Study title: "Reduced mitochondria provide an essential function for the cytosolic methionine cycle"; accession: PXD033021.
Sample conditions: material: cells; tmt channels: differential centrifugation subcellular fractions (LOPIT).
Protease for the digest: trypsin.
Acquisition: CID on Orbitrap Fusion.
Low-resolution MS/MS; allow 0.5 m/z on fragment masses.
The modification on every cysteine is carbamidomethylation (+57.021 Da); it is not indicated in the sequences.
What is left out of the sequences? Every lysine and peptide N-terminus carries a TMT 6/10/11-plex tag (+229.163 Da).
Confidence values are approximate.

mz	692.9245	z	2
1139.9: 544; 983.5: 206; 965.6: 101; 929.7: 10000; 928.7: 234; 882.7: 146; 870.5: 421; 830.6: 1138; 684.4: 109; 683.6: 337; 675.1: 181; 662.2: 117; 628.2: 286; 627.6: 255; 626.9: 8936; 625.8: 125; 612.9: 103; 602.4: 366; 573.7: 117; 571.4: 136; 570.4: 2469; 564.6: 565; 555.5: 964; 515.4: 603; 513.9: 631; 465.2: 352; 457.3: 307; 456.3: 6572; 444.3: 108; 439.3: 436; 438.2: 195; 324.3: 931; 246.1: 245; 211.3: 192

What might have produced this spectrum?
- TLAPAFVPLLN	0.99

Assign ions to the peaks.
mz,ion
246.1,y2
456.3,y4
555.5,y5
870.5,y8
515.4,b3
683.6,b5
830.6,b6
929.7,b7
1139.9,b9
439.3,y4-NH3
457.3,y4 13C

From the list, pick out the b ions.
b3, b5, b6, b7 and b9.

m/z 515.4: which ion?
Assignment for m/z 515.4: b3, i.e. the first 3 residues (TLA), charge 1+.